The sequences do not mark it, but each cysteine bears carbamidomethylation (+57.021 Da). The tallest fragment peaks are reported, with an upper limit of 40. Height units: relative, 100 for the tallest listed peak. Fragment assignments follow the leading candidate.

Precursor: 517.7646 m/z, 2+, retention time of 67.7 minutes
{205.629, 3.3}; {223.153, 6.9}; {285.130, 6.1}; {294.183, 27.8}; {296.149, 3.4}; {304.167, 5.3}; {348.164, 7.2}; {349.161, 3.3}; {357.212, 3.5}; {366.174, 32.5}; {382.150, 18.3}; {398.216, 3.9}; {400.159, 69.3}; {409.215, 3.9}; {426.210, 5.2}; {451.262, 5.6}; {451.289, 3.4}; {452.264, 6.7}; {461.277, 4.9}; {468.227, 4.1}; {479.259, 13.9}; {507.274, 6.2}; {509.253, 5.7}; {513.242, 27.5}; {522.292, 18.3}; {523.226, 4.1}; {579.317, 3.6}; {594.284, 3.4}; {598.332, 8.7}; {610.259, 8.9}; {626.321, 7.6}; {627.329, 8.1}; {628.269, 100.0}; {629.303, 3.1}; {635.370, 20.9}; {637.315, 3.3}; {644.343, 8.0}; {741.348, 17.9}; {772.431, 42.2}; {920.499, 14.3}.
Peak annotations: b5 at 628.269 | b3 at 400.159 | y6 at 772.431 | int(HID) at 366.174 | y2 at 294.183 | b4 at 513.242 | y5 at 635.370 | b3-H2O at 382.150 | y4 at 522.292 | b6 at 741.348 | int(HIDL) at 479.259 | b5-H2O at 610.259 | precursor-NH3++ at 509.253 | int(FHI) at 398.216
Rank 1: DFHIDLFK
Certainty: secure, 99%
Formula: C50H71N11O13; Calculated mass: 1033.5233 Da; Error: -8.3 ppm; Intensity explained: 74%; Backbone bonds with an ion: 5 of 7; Protein match: C3/C5 convertase (si:ch1073-280e3.1, A0A8C9ZQZ6); Protein positions: 748-755; Neutral mass: 1033.515 Da; Order taken from the database: D1-F2, F7-K8

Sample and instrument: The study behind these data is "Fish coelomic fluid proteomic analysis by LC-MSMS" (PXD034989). The sample was digested using trypsin. Run on timsTOF Pro.